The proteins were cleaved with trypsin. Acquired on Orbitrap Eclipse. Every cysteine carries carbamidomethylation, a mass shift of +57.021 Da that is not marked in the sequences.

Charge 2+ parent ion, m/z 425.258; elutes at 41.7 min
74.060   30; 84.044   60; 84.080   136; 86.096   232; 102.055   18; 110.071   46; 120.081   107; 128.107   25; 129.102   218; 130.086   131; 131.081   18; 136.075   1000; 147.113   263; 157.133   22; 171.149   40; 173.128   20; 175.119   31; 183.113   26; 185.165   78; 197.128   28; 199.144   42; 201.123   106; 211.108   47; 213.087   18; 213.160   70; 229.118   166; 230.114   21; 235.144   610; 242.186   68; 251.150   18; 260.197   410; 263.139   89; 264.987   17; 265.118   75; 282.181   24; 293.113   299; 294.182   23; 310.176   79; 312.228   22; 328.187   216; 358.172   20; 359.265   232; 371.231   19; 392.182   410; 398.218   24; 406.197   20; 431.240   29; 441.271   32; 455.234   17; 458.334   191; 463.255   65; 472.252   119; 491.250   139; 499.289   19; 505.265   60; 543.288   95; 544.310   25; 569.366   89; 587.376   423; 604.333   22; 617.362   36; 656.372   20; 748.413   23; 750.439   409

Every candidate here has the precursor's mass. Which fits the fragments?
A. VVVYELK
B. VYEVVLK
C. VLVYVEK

The answer is VYEVVLK, option B. Counting the matched b and y ions gives 4 for A, 9 for B and 4 for C.

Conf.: 99%
Labelled peaks: y1 = 147.113, y2 = 260.197, y3 = 359.265, y4 = 458.334, y5 = 587.376, y6 = 750.439, b2 = 263.139, b3 = 392.182, b4 = 491.250, y1-H2O = 129.102, y1-NH3 = 130.086, y2-H2O = 242.186, y5-H2O = 569.366, a2 = 235.144, a4 = 463.255, VV-CO internal = 171.149, VL-CO internal = 185.165, VV internal = 199.144, EV-CO internal = 201.123, EV-H2O internal = 211.108, VL internal = 213.160, EV internal = 229.118, YE-CO internal = 265.118, YE internal = 293.113, EVV-H2O internal = 310.176, VVL internal = 312.228, EVV internal = 328.187, EVVL internal = 441.271, immonium E-H2O = 84.044, immonium K-NH3 = 84.080, immonium L/I = 86.096, immonium E = 102.055, immonium Y = 136.075
Probable second peptide in the scan: SRIDALTQQIK (3+, m/z 424.91): b4 = 472.252, b5 = 543.288, y5 = 617.362, b6 = 656.372